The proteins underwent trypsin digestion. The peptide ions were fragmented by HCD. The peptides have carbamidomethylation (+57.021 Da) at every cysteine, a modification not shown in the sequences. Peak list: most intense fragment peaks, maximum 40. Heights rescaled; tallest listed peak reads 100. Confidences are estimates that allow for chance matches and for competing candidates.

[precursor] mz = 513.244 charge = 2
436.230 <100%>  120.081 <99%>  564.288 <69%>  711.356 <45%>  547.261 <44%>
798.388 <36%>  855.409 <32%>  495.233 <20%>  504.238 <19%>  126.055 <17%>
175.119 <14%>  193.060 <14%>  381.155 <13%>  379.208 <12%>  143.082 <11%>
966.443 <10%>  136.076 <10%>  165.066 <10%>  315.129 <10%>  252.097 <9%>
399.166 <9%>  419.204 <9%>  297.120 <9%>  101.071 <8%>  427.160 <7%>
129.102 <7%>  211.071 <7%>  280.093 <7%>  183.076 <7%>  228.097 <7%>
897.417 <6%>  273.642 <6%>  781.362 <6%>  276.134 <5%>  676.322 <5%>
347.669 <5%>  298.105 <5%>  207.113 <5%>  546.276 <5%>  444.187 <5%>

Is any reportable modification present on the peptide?
Yes. Mods: acetylation on the N-terminus.

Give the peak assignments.
436.230: y(4); 120.081: immonium F; 564.288: y(5); 711.356: y(6); 547.261: y(5)-NH3; 798.388: y(7); 855.409: y(8); 504.238: parent-H2O²⁺; 175.119: y(1); 379.208: y(3); 143.082: a(1); 315.129: b(3); 419.204: y(4)-NH3; 297.120: b(3)-H2O; 101.071: immonium Q; 211.071: b(2)-NH3; 228.097: b(2); 781.362: y(7)-NH3; 276.134: internal-FQ; 347.669: y(6)-NH3²⁺; 298.105: b(3)-NH3; 444.187: b(4)-H2O

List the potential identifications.
(ac)-QGSFQGGFR, 0.99

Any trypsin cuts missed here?
The peptide contains none.

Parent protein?
Complement C4-A (C4A, P0C0L4), residues 1292 to 1300 (other genes whose proteins hold it: 1).

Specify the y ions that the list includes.
y1, y3, y4, y5, y6, y7 and y8.